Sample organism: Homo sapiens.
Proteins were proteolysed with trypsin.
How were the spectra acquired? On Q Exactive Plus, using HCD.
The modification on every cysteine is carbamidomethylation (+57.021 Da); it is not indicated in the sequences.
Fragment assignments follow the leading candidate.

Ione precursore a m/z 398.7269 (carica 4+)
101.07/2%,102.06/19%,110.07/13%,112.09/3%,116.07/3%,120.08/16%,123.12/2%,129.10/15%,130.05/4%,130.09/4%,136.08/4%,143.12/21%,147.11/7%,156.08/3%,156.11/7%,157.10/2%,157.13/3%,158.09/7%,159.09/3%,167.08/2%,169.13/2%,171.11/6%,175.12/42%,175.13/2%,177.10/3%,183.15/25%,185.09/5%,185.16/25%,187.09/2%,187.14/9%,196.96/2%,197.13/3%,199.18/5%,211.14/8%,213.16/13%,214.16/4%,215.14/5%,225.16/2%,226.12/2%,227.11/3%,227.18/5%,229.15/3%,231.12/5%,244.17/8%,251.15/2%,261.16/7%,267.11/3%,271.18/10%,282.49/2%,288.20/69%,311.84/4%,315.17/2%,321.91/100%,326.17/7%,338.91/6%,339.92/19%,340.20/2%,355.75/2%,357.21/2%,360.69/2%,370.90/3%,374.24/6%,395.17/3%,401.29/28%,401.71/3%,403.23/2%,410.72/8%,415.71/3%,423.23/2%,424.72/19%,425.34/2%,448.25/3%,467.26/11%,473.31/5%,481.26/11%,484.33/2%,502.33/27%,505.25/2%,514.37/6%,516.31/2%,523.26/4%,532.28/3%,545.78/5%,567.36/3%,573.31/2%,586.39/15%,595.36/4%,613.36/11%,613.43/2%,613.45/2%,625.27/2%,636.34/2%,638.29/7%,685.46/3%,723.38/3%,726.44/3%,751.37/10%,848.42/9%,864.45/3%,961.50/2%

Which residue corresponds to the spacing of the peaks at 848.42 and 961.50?
Peak-to-peak difference 113.08; matches leucine or isoleucine (L/I), residue mass 113.08.

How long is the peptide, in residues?
14 amino acid residues.

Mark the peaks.
* 102.06 = immonium E
* 110.07 = immonium H
* 112.09 = immonium R-17
* 158.09 = y1-17
* 175.12 = y1
* 183.15 = a2
* 211.14 = b2
* 271.18 = y2-17
* 288.20 = y2
* 326.17 = b3
* 357.21 = LDK internal
* 360.69 = b6(2+)
* 395.17 = HEGA internal
* 401.29 = y3
* 415.71 = b8-18(2+)
* 424.72 = b8(2+)
* 481.26 = b9(2+)
* 484.33 = y4-18
* 502.33 = y4
* 545.78 = b10(2+)
* 573.31 = b5-18
* 726.44 = y6-18
* 848.42 = b8
* 961.50 = b9

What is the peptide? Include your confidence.
PLDKHEGALETLLR [99%]

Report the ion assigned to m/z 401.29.
The ion observed at m/z 401.29 is y3. It represents the last 3 residues (LLR), charge 1+.

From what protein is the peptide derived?
Programmed cell death 6-interacting protein (PDCD6IP, Q8WUM4), residues 57 to 70.

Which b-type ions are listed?
b2, b3, b6, b8, b9 and b10.

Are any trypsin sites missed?
Yes: after K4 (1 in all).